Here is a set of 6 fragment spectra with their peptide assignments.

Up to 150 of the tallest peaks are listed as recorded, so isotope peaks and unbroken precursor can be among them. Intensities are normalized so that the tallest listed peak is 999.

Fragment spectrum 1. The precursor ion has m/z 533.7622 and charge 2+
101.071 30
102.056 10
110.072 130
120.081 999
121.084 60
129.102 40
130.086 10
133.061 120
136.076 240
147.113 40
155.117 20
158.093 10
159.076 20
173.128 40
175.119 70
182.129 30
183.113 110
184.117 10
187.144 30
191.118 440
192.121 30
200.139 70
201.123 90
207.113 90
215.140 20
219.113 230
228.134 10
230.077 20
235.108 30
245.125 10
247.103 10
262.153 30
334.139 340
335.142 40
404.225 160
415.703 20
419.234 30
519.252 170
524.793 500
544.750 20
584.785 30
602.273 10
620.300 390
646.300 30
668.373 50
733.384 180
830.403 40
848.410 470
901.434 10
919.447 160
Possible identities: {"FADLTDAASR": 0.99}
Mods: none
Neutral mass: 1065.510 Da
Fragment matches: {"120.08": "immonium F", "121.08": "immonium F isotope", "158.09": "y1-NH3+", "159.08": "int AS", "175.12": "y1+", "187.14": "int LT-CO", "191.12": "a2+", "192.12": "a2+ isotope", "215.14": "int LT", "219.11": "b2+", "245.13": "y2-NH3+", "262.15": "y2+", "334.14": "b3+", "335.14": "b3+ isotope", "404.23": "y4+", "415.70": "y8-H2O++", "519.25": "y5+", "620.30": "y6+", "733.38": "y7+", "830.40": "y8-H2O+", "848.41": "y8+", "901.43": "y9-H2O+", "919.45": "y9+"}

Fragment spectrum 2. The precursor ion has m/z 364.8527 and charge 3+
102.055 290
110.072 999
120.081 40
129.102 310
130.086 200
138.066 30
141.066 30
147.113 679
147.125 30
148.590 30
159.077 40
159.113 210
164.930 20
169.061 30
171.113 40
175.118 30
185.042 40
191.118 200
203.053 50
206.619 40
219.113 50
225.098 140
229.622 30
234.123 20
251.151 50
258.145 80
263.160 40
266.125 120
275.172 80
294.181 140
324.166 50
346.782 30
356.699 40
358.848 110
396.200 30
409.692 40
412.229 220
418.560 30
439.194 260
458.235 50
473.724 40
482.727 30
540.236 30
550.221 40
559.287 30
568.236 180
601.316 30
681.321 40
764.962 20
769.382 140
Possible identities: {"HSVDELHQK": 0.99}
Mods: none
Neutral mass: 1091.536 Da
Fragment matches: {"102.06": "immonium E", "110.07": "immonium H", "129.10": "y1-H2O+", "130.09": "y1-NH3+", "147.11": "y1+", "206.62": "y3++", "225.10": "b2+", "251.15": "int LH", "258.15": "y2-NH3+", "263.16": "y4++", "266.13": "int HQ", "275.17": "y2+", "324.17": "b3+", "358.85": "p-H2O+++", "409.69": "b7++", "412.23": "y3+", "439.19": "b4+", "473.72": "b8++", "550.22": "b5-H2O+", "568.24": "b5+", "681.32": "b6+", "769.38": "y6+"}

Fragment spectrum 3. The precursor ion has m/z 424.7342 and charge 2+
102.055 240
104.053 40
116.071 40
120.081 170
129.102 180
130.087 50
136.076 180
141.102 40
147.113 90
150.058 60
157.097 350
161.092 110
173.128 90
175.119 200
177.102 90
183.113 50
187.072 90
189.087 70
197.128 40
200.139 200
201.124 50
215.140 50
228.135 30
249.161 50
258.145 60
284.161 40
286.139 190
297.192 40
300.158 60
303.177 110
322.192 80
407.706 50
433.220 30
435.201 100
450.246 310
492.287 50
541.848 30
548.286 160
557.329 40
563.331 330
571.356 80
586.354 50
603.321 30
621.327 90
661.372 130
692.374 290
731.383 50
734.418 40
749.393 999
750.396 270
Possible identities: {"VGELFQR": 0.99}
Mods: none
Neutral mass: 847.454 Da
Fragment matches: {"102.06": "immonium E", "120.08": "immonium F", "129.10": "a2+", "157.10": "b2+", "175.12": "y1+", "187.07": "int GE", "258.15": "a3+", "286.14": "b3+", "300.16": "int GEL", "303.18": "y2+", "433.22": "y3-NH3+", "450.25": "y3+", "563.33": "y4+", "692.37": "y5+", "731.38": "y6-H2O+", "749.39": "y6+", "750.40": "y6+ isotope"}

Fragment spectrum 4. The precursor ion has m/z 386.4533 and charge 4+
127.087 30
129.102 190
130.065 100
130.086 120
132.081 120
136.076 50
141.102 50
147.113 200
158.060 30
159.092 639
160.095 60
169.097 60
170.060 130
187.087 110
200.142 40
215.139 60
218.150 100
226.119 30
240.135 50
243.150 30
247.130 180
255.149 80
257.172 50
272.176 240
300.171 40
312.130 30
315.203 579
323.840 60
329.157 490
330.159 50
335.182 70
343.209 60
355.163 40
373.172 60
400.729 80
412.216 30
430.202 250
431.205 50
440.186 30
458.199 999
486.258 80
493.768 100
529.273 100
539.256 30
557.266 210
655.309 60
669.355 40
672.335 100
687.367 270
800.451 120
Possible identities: {"RGDEVWIEKDPAK": 0.99}
Mods: none
Neutral mass: 1541.784 Da
Fragment matches: {"129.10": "y1-H2O+", "130.09": "y1-NH3+", "141.10": "int PA-CO", "147.11": "y1+", "159.09": "immonium W", "160.10": "immonium W isotope", "169.10": "int PA", "218.15": "y2+", "272.18": "int WI-CO", "300.17": "int WI", "312.13": "b3-NH3+", "315.20": "y3+", "329.16": "b3+", "330.16": "b3+ isotope", "335.18": "y6-H2O++", "355.16": "int EKD-H2O", "373.17": "int EKD", "400.73": "y7++", "412.22": "y4-H2O+", "430.20": "a4+", "431.21": "a4+ isotope", "440.19": "b4-H2O+", "458.20": "b4+", "486.26": "int IEKD", "493.77": "y8++", "529.27": "a5+", "539.26": "b5-H2O+", "557.27": "b5+", "669.36": "y6-H2O+", "687.37": "y6+", "800.45": "y7+"}

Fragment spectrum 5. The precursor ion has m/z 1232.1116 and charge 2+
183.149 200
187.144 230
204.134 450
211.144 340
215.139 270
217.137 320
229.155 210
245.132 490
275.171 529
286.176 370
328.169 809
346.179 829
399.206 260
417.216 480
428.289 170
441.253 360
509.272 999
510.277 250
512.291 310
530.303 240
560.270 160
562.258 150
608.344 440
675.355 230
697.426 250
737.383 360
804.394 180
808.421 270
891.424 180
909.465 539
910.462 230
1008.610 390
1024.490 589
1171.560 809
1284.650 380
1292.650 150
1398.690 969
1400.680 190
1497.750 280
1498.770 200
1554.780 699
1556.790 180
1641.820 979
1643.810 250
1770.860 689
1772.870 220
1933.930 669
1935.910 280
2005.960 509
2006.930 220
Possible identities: {"LMTIAYESGVNLFDTAEVYAAGK": 0.98}
Mods: none
Neutral mass: 2462.209 Da
Fragment matches: {"187.14": "int TI-CO", "204.13": "y2+", "215.14": "int TI", "217.14": "a2+", "245.13": "b2+", "275.17": "y3+", "286.18": "int TIA", "328.17": "b3-H2O+", "346.18": "b3+", "417.22": "int MTIA", "441.25": "b4-H2O+", "509.27": "y5+", "510.28": "y5+ isotope", "512.29": "b5-H2O+", "530.30": "b5+", "608.34": "y6+", "675.36": "b6-H2O+", "737.38": "y7+", "804.39": "b7-H2O+", "808.42": "y8+", "891.42": "b8-H2O+", "909.47": "y9+", "910.46": "y9+ isotope", "1024.49": "y10+", "1171.56": "y11+", "1284.65": "y12+", "1292.65": "b12+", "1398.69": "y13+", "1497.75": "y14+", "1641.82": "y16+", "1770.86": "y17+", "1933.93": "y18+"}

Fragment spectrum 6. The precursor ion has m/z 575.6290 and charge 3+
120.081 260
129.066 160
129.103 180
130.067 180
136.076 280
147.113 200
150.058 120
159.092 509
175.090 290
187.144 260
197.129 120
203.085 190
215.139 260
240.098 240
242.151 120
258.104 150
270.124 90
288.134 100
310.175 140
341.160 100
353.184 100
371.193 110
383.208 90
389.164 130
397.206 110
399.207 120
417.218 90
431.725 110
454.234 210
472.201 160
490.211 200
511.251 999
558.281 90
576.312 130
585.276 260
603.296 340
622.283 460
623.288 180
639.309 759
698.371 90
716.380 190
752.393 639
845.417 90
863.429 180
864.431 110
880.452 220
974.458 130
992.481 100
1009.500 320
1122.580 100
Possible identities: {"MAWTLIEQLQGGSYK": 0.99}
Mods: none
Neutral mass: 1723.865 Da
Fragment matches: {"129.10": "y1-H2O+", "136.08": "immonium Y", "147.11": "y1+", "159.09": "immonium W", "175.09": "a2+", "187.14": "int TL-CO", "197.13": "int TL-H2O", "203.09": "b2+", "215.14": "int TL", "242.15": "int QL", "270.12": "int WT-H2O", "288.13": "int WT", "310.18": "y2+", "353.18": "int IEQ-H2O", "371.19": "int IEQ", "389.16": "b3+", "397.21": "y3+", "431.73": "y8-H2O++", "454.23": "y4+", "472.20": "b4-H2O+", "490.21": "b4+", "511.25": "y5+", "603.30": "b5+", "622.28": "y6-NH3+", "623.29": "y6-NH3+ isotope", "639.31": "y6+", "698.37": "b6-H2O+", "716.38": "b6+", "752.39": "y7+", "845.42": "b7+", "863.43": "y8-NH3+", "864.43": "y8-NH3+ isotope", "880.45": "y8+", "1009.50": "y9+", "1122.58": "y10+"}

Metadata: organism=Mus musculus. Proteins were digested with trypsin. Instrument: Q Exactive.